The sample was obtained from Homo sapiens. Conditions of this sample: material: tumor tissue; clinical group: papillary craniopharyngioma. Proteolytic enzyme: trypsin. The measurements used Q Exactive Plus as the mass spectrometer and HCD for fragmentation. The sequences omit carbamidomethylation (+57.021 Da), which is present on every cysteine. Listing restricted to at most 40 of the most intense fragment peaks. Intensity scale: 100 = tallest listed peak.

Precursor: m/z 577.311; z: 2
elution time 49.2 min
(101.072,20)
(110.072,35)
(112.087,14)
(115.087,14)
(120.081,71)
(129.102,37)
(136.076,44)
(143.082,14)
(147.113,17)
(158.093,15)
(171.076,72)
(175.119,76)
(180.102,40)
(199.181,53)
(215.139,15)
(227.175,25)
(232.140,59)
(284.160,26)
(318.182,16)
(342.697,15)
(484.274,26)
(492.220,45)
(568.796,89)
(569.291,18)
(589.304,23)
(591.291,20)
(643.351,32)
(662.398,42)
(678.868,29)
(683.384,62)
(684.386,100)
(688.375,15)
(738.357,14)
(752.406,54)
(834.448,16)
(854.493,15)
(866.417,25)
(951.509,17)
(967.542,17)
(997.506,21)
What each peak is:
- 101.072: imm. Q
- 112.087: imm. R-NH3
- 120.081: imm. F
- 136.076: imm. Y
- 158.093: y1-NH3+
- 175.119: y1+
- 492.220: b4+
- 568.796: parent-NH3++
- 591.291: b5+
- 662.398: y5+
- 738.357: b6+
- 834.448: y7+
- 866.417: b7+
- 997.506: y8+
Possible identities:
1. RYGDVFQIR (confident)
Mods: none
Formula: C52H80N16O14
Theoretical neutral mass: 1152.6040 Da
Intensity explained: 38%
Bond coverage: 7 of 8
From protein: Cytochrome P450 1B1 (CYP1B1, Q16678)
Protein positions: 80-88
Taxon: Homo sapiens